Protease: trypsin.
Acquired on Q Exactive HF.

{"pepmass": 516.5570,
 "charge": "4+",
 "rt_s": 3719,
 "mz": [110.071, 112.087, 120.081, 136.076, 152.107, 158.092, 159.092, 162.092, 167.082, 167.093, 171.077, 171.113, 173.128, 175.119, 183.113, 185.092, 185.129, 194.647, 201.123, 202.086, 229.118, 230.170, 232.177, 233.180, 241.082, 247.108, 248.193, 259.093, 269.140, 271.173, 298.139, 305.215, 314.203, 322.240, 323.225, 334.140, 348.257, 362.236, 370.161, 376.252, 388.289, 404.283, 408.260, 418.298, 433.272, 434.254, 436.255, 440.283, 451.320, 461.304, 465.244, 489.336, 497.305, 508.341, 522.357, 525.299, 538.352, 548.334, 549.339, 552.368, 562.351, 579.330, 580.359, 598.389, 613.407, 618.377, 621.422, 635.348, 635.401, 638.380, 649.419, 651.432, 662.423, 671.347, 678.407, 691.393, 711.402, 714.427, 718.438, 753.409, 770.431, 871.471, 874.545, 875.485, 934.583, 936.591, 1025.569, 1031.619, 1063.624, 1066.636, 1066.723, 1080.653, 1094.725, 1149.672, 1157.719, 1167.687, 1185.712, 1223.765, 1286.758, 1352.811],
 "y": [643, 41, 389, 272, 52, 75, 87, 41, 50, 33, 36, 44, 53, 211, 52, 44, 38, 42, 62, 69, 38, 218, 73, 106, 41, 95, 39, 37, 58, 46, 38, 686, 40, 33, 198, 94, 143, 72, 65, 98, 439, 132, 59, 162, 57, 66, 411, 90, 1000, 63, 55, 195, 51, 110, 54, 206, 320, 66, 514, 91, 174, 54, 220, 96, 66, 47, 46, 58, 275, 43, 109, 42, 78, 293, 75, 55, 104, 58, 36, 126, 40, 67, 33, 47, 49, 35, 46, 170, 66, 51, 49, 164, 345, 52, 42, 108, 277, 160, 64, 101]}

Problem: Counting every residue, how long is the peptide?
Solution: It contains 9 residues.

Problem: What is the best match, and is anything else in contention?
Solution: (tmtpro)-MILK(tmtpro)EEMEK(tmtpro)
Certainty: confident

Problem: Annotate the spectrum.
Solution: 305.215 [intact tag] | 408.260 [a1] | 436.255 [b1] | 451.320 [y1] | 549.339 [b2] | 562.351 [y2-H2O] | 580.359 [y2] | 662.423 [b3] | 691.393 [int. K(tmtpro)EE] | 711.402 [y3] | 1094.725 [b4] | 1223.765 [b5] | 1352.811 [b6]

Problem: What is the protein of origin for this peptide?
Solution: Dematin actin binding protein (Dmtn, A0A8I6AT61), residues 251 to 259; number of other genes with the same peptide: 1.